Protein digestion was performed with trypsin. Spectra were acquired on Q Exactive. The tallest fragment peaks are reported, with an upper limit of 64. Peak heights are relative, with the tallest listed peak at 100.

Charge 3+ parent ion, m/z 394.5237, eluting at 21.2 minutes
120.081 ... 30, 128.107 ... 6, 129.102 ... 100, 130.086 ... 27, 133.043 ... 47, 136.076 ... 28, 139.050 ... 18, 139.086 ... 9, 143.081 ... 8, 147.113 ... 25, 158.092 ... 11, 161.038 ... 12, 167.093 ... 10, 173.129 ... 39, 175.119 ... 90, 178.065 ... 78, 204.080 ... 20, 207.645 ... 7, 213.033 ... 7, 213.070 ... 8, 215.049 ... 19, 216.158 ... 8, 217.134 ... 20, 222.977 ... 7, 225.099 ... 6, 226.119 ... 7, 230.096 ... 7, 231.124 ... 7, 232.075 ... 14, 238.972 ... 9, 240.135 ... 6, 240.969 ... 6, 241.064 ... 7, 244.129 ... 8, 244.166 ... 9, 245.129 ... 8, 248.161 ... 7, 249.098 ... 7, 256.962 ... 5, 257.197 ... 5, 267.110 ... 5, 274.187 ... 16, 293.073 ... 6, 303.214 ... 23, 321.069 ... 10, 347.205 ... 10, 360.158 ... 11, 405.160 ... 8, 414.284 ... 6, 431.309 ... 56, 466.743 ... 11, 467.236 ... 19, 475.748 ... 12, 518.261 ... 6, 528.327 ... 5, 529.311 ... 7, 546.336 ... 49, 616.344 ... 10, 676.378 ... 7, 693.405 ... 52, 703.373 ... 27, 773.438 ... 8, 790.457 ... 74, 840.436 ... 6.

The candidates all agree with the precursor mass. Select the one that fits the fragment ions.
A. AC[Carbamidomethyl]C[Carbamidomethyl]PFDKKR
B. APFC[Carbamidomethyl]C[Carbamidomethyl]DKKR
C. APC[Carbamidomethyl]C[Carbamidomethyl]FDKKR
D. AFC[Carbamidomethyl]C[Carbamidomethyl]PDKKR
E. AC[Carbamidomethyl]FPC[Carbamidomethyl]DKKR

Answer: A
The counts of b and y ions that match are 10 for A, 5 for B, 7 for C, 5 for D and 7 for E.

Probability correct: 99%
Peak annotations:
mz,ion
175.119,y1
303.214,y2
431.309,y3
216.158,y3²⁺
546.336,y4
693.405,y5
347.205,y5²⁺
790.457,y6
475.748,y7²⁺
232.075,b2
158.092,y1-NH3
414.284,y3-NH3
207.645,y3-NH3²⁺
528.327,y4-H2O
529.311,y4-NH3
676.378,y5-NH3
773.438,y6-NH3
466.743,y7-H2O²⁺
467.236,y7-NH3²⁺
204.080,a2
217.134,int. PF-CO
244.129,int. DK
245.129,int. PF
257.197,int. KK
293.073,int. C[Carbamidomethyl]C[Carbamidomethyl]-CO
321.069,int. C[Carbamidomethyl]C[Carbamidomethyl]
360.158,int. PFD
405.160,int. C[Carbamidomethyl]PF
616.344,int. PFDKK
120.081,immonium F
133.043,immonium C(cam)